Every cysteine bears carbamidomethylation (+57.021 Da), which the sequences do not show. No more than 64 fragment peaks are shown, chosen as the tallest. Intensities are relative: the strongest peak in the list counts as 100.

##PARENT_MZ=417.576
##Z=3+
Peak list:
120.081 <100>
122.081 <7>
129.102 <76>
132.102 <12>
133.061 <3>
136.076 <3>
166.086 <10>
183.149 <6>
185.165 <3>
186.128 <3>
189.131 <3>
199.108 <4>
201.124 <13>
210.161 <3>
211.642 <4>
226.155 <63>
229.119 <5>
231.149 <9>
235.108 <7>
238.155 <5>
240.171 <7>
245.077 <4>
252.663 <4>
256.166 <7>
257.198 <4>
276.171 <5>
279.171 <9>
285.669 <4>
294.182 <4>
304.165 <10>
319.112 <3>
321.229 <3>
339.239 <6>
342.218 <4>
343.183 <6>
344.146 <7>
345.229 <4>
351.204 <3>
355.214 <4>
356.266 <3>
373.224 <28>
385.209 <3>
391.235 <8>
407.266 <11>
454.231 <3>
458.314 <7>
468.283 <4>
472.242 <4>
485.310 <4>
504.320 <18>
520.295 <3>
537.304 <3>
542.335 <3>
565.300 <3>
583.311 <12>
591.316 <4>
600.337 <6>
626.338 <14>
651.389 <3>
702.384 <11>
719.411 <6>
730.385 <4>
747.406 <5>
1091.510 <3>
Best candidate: KKVEDFPKFL (99%)
Chemical formula: C61H95N13O15
Intensity explained: 70%
Bond coverage: 8 of 9
Species: Caenorhabditis elegans
Measured neutral mass: 1249.706 Da
Order taken from the database: none
Fragment matches:
120.081: Imm-F
129.102: b2^2+
132.102: y1
201.124: internal-VE-CO
226.155: internal-PK
229.119: internal-VE
240.171: b2-NH3
245.077: internal-ED
252.663: y4^2+
257.198: b2
276.171: internal-KF
279.171: y2
339.239: b3-NH3
344.146: internal-VED
356.266: b3
373.224: internal-FPK
407.266: y3
468.283: b4-NH3
472.242: internal-KVED
485.310: b4
504.320: y4
520.295: internal-FPKF
583.311: b5-NH3
600.337: b5
651.389: y5
719.411: a6
730.385: b6-NH3
747.406: b6

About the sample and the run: Species of origin: Caenorhabditis elegans. Conditions of this sample: strain: syp-4::ha(ie29); gfp::cosa-1(meIs8); genotype: HA-tagged SYP-4, GFP-tagged COSA-1; material: meiotic nuclei from germline; time: young adult (48 hours after L1); medium: peptone-enriched nematode growth medium with E. coli OP50; treatment: bait: anti-HA antibody (SYP-4::HA); extract: anti-HA immunoprecipitation, in-gel digestion. Peptides were generated by digestion with chymotrypsin.